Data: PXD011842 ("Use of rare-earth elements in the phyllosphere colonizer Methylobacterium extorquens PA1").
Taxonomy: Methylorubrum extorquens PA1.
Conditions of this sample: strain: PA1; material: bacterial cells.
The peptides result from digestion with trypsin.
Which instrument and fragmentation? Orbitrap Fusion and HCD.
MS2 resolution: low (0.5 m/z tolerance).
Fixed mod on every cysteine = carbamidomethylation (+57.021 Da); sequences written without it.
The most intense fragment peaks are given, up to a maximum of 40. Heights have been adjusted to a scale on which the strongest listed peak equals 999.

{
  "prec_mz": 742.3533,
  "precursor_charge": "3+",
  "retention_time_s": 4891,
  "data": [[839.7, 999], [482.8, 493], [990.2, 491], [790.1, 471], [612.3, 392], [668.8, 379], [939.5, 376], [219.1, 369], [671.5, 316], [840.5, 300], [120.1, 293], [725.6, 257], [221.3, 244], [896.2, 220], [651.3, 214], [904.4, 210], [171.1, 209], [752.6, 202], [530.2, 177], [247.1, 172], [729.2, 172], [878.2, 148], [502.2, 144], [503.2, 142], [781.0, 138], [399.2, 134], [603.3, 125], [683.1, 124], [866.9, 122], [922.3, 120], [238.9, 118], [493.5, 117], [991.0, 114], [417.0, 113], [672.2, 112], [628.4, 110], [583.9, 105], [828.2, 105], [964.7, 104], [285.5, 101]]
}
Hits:
1. DMTSLVELIGSDGSSSEERGR	99%
Molecular formula: C88H149N27O38S
Theoretical neutral mass: 2224.0278 Da
Matched intensity: 57%
Backbone bonds with an ion: 10 of 20
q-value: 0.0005
Residues the ladder does not order: D1-M2, S11-D12, G13-R21
Annotated peaks: y9 at 964.7, y9++ at 482.8, y11++ at 583.9, y12++ at 612.3, y13++ at 668.8, y14++ at 725.6, y15++ at 790.1, y16++ at 839.7, y17++ at 896.2, y18++ at 939.5, y19++ at 990.2, b2 at 247.1, y12-H2O++ at 603.3, b4-H2O at 417.0, a2 at 219.1, b5-H2O or b10++ at 530.2